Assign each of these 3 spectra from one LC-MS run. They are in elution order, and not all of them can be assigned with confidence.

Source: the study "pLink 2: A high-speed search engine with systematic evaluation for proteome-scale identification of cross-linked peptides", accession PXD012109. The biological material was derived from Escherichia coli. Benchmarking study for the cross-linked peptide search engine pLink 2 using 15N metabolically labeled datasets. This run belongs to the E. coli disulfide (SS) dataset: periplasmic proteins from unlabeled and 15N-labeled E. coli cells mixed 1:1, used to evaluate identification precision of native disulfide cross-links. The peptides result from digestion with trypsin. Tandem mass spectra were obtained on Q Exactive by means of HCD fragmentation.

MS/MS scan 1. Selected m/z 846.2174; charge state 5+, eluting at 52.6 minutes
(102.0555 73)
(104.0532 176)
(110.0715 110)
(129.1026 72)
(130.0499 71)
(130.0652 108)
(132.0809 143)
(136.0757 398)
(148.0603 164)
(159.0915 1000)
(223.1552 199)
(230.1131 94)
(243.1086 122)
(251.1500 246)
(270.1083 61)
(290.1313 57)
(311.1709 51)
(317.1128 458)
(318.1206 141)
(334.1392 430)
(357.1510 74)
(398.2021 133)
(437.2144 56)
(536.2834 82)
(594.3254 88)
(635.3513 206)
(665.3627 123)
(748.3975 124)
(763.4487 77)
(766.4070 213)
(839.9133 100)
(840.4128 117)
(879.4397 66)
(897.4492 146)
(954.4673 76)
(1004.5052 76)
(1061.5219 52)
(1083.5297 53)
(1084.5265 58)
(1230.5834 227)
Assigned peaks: no ion series assigned
Proposed sequence: no confident match

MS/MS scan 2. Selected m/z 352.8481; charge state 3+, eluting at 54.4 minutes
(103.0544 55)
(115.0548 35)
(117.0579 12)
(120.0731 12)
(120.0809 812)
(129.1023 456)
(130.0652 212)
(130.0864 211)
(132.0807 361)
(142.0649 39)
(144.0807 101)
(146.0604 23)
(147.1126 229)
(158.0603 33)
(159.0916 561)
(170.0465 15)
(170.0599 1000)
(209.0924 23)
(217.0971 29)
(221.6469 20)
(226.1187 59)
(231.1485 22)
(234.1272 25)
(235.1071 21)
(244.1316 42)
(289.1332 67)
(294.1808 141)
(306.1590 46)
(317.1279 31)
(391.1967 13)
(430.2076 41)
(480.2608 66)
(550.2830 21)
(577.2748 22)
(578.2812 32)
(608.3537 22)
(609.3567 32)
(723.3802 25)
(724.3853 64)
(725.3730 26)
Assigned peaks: 147.1126 y(1); 294.1808 y(2); 480.2608 y(3); 608.3537 y(4); 723.3802 y(5); 577.2748 b(4); 129.1023 y(1)-18; 130.0864 y(1)-17; 306.1590 a(2); 391.1967 int FDK; 430.2076 int DKW; 120.0809 immonium F; 159.0916 immonium W
Proposed sequence: WFDKWFK (confidence 0.95)

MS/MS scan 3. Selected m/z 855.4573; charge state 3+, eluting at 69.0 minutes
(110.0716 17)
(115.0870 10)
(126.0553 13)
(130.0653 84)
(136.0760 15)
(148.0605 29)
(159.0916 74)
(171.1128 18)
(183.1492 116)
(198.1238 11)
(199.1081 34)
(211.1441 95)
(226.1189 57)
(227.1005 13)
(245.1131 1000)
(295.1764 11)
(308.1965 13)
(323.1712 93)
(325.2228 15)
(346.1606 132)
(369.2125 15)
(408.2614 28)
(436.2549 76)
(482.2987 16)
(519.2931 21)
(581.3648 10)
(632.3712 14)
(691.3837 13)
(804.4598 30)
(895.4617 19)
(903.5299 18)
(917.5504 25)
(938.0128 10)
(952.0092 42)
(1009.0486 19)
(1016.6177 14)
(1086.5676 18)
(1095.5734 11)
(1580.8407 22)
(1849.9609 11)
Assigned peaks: no ion series assigned
Proposed sequence: none found